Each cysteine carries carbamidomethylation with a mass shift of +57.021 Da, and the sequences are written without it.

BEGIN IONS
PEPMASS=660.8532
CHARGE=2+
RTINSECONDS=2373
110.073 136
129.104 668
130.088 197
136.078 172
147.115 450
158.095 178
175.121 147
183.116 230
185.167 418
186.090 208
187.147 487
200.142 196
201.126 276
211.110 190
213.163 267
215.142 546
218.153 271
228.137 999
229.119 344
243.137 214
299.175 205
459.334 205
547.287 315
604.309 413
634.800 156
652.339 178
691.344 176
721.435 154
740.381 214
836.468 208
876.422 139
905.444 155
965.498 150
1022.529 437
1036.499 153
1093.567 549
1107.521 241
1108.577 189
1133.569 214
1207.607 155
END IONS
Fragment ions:
  129.104 y1-H2O
  130.088 y1-NH3
  147.115 y1
  158.095 int(NA-CO)
  186.090 int(NA)
  200.142 a2
  201.126 y2-NH3
  211.110 b2-NH3
  218.153 y2
  228.137 b2
  299.175 b3
  459.334 y4
  547.287 y10++
  604.309 y11++
  652.339 parent-NH3++
  721.435 y6
  836.468 y7
  965.498 y8
  1022.529 y9
  1093.567 y10
  1207.607 y11
Leading candidate: INAGEDFDKLAK
Probability correct: 99%
PTMs: none
Molecular formula: C58H93N15O20
Precursor mass error: +14.9 ppm
Explained intensity: 59%
Bond coverage: 9 of 11
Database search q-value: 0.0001
Source protein: Foldase protein PrsA (prsA, A0AAW9K2S6)
Location: 160-171
Protein's organism: Carnobacterium maltaromaticum
Order not shown by the fragments: F7-D8, K9-L10

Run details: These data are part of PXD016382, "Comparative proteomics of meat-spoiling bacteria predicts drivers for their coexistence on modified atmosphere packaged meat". enzyme=trypsin. Instrument used: Q Exactive HF-X. Fragmentation used: HCD.